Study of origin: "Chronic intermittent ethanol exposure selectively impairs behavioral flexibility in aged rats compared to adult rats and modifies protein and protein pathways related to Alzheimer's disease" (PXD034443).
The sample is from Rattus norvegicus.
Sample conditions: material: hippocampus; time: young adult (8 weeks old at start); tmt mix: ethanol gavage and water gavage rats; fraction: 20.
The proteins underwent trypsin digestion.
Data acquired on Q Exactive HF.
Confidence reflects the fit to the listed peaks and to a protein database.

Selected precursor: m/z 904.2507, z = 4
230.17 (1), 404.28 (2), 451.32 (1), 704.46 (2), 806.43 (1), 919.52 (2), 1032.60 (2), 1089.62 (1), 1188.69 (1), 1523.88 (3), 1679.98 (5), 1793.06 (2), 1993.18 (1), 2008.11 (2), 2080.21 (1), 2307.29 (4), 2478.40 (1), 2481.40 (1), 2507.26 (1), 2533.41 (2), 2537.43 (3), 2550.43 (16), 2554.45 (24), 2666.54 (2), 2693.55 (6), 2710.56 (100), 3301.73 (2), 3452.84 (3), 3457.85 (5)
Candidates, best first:
1) [TMTpro]-VQYEEVAEK[TMTpro]DDLMGVEDTAK[TMTpro]K[TMTpro] (prob. 60%)
2) something else (prob. 40%)
Marked peaks: 404.28 b1+; 451.32 y1+; 806.43 b4-H2O+